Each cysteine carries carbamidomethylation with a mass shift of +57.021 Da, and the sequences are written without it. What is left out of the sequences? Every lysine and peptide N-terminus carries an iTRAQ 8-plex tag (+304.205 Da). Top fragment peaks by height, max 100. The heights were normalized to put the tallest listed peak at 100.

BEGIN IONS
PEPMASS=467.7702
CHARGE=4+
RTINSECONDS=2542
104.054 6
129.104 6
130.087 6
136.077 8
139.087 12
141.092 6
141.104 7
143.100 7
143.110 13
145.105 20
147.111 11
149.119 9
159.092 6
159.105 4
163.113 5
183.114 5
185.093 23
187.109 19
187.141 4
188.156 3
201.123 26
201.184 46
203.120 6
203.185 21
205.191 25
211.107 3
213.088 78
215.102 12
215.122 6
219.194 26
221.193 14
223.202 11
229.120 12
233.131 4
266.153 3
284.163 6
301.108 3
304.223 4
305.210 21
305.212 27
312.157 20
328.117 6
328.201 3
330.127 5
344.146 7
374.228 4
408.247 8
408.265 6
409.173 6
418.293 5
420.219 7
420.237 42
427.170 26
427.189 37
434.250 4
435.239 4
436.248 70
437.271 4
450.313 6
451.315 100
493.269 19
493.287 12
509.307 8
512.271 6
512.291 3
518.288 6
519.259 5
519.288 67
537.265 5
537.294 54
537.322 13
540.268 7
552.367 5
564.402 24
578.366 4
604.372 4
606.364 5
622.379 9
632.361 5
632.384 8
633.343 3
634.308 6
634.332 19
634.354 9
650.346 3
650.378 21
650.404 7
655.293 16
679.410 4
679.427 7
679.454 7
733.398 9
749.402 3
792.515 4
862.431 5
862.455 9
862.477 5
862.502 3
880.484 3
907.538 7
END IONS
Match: MTLPDVDLDLK (secure, 99%)
Explained intensity: 34% | Bonds covered: 9 of 10 | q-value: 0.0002 | Taxon: Felis catus
Fragment annotation:
- y(1), 451.32
- y(2), 564.40
- y(3), 679.43
- y(4), 792.52
- y(5), 907.54
- b(1), 436.25
- b(2), 537.29
- b(3), 650.38
- b(5), 862.46
- b(2)-H2O, 519.29
- b(3)-H2O, 632.38
- a(1), 408.27
- a(2), 509.31
- a(3), 622.38
- int(DVD), 330.13
- int(DLD), 344.15
- int(PDVDLD), 655.29
- imm M, 104.05
- intact tag, 305.21

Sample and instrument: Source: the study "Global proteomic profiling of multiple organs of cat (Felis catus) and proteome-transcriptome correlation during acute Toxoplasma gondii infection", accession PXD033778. Species: Felis catus. Recorded for this sample: time: 7 days post-infection. Proteolysis: trypsin. Measured on TripleTOF 5600.